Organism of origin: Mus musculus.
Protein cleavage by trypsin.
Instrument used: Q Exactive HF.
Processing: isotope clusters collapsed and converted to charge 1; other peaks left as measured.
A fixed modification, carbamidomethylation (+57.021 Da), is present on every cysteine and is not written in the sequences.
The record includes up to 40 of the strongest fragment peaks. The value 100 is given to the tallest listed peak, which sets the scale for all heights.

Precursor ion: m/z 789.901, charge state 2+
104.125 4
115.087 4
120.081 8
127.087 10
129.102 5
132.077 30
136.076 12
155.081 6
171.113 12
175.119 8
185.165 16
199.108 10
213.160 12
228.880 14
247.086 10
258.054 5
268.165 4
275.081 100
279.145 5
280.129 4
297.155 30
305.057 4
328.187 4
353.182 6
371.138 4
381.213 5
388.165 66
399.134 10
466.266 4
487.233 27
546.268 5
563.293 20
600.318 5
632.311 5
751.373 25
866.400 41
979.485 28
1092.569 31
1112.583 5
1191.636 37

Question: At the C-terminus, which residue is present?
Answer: Glutamine [Q].

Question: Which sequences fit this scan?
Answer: NCIVLIDSTPYRQ
Estimated confidence: very strong, 99%
Competing matches: none found

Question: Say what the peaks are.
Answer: 136.076 immonium Y, 171.113 internal-TP-CO, 185.165 internal-IV-CO, 199.108 internal-TP, 213.160 internal-IV, 247.086 a2+, 258.054 b2-NH3+, 275.081 b2+, 371.138 b3-NH3+, 388.165 b3+, 487.233 b4+, 546.268 y4-NH3+, 563.293 y4+, 600.318 b5+, 751.373 y6+, 866.400 y7+, 979.485 y8+, 1092.569 y9+, 1191.636 y10+

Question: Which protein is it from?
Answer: Small ribosomal subunit protein eS8 (Rps8, P62242), residues 99 to 111.

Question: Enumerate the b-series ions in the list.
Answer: b2, b3, b4 and b5.

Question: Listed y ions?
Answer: y4, y6, y7, y8, y9 and y10.

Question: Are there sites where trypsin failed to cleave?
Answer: Missed after R12; count 1.